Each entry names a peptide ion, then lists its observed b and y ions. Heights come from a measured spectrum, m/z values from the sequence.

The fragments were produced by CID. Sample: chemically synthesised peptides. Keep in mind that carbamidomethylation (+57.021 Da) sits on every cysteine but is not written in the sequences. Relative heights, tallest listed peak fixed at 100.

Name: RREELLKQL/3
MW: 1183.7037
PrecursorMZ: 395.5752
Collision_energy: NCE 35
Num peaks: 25
132.102 2 y1
157.108 1 b2(2+)
221.630 4 b3(2+)
251.173 1 y4(2+)
260.160 4 y2
286.151 9 b4(2+)
307.715 1 y5(2+)
313.210 1 b2
342.693 8 b5(2+)
372.237 1 y6(2+)
388.255 1 y3
399.235 9 b6(2+)
436.758 1 y7(2+)
442.252 1 b3
463.283 100 b7(2+)
501.340 1 y4
514.809 1 y8(2+)
527.312 9 b8(2+)
571.295 1 b4
614.424 1 y5
684.379 1 b5
743.466 1 y6
797.463 1 b6
872.509 1 y7
925.558 1 b7

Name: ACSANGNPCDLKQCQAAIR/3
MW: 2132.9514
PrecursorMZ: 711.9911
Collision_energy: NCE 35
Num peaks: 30
232.075 12 b2
288.203 1 y2
319.107 6 b3
359.240 4 y3
390.144 3 b4
430.277 2 y4
487.764 12 y8(2+)
504.187 8 b5
544.306 26 y9(2+)
558.336 5 y5
561.209 4 b6
601.819 7 y10(2+)
644.774 6 b12(2+)
718.366 4 y6
730.361 100 y12(2+)
788.819 7 b14(2+)
815.893 72 y14(2+)
846.425 9 y7
852.848 4 b15(2+)
908.433 79 y16(2+)
923.885 4 b17(2+)
974.520 5 y8
980.427 4 b18(2+)
1031.964 2 y18(2+)
1047.362 6 b10
1087.604 3 y9
1160.446 1 b11
1202.631 1 y10
1288.541 1 b12
1459.714 1 y12

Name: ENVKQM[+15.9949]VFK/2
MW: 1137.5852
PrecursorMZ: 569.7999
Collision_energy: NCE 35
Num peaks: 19
244.093 28 b2
294.181 50 y2
343.161 14 b3
393.250 16 y3
398.723 23 y6(2+)
423.213 4 b7(2+)
448.257 44 y7(2+)
471.256 5 b4
496.747 9 b8(2+)
505.279 81 y8(2+)
540.285 41 y4
599.315 7 b5
668.344 100 y5
746.350 8 b6
796.439 95 y6
845.419 26 b7
895.507 34 y7
992.487 30 b8
1009.550 1 y8

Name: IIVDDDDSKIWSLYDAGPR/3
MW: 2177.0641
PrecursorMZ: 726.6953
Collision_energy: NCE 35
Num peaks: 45
227.175 4 b2
258.132 1 y5(2+)
272.172 1 y2
326.244 1 b3
329.193 3 y3
396.206 1 y7(2+)
400.230 5 y4
439.722 1 y8(2+)
441.271 1 b4
501.243 1 b9(2+)
515.257 6 y5
532.762 3 y9(2+)
556.298 1 b5
557.785 1 b10(2+)
589.304 1 y10(2+)
650.825 3 b11(2+)
671.325 1 b6
678.321 14 y6
694.341 4 b12(2+)
696.867 2 y12(2+)
750.883 3 b13(2+)
754.381 2 y13(2+)
786.352 1 b7
791.405 5 y7
811.894 3 y14(2+)
832.414 2 b14(2+)
869.408 5 y15(2+)
873.384 2 b8
878.437 9 y8
889.928 2 b15(2+)
925.446 4 b16(2+)
926.921 22 y16(2+)
953.957 3 b17(2+)
976.455 100 y17(2+)
1001.479 3 b9
1002.483 2 b18(2+)
1032.997 1 y18(2+)
1064.516 3 y9
1114.563 4 b10
1177.600 1 y10
1300.642 1 b11
1305.695 1 y11
1387.674 1 b12
1392.727 1 y12
1500.758 1 b13

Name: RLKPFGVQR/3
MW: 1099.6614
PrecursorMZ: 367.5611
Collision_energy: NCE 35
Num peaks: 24
152.092 1 y2(2+)
175.119 6 y1
199.647 1 b3(2+)
201.627 1 y3(2+)
230.137 1 y4(2+)
270.192 8 b2
303.178 17 y2
303.672 17 y5(2+)
350.219 3 b6(2+)
352.198 34 y6(2+)
398.287 52 b3
399.753 17 b7(2+)
402.246 14 y3
459.267 100 y4
463.782 3 b8(2+)
472.787 7 y8(2+)
495.340 1 b4
606.336 26 y5
642.409 1 b5
699.430 1 b6
703.389 11 y6
798.498 1 b7
831.484 1 y7
944.568 1 y8

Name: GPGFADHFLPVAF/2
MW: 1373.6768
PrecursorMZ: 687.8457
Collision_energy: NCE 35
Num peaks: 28
212.103 1 b3
237.123 5 y2
336.192 1 y3
359.171 1 b4
415.185 1 b8(2+)
430.208 1 b5
433.245 40 y4
471.727 1 b9(2+)
473.245 1 y8(2+)
508.764 1 y9(2+)
520.253 5 b10(2+)
545.235 1 b6
546.329 3 y5
569.788 31 b11(2+)
605.306 100 b12(2+)
610.809 1 y11(2+)
659.335 1 y12(2+)
693.397 1 y6
829.363 3 b8
830.456 2 y7
942.447 73 b9
945.483 1 y8
1016.520 2 y9
1039.500 1 b10
1138.568 19 b11
1163.588 1 y10
1209.605 4 b12
1220.610 1 y11

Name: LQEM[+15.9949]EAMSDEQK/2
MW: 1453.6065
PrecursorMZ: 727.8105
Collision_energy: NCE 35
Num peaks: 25
242.150 18 b2
275.171 6 y2
369.160 1 y6(2+)
371.193 9 b3
404.214 9 y3
469.200 1 y8(2+)
518.228 9 b4
519.241 25 y4
542.718 1 y9(2+)
606.273 80 y5
607.239 29 y10(2+)
647.271 13 b5
671.268 14 y11(2+)
718.308 46 b6
737.313 41 y6
808.351 41 y7
849.348 30 b7
936.380 8 b8
937.393 33 y8
1051.407 13 b9
1084.429 37 y9
1180.450 9 b10
1213.471 100 y10
1308.508 12 b11
1341.530 1 y11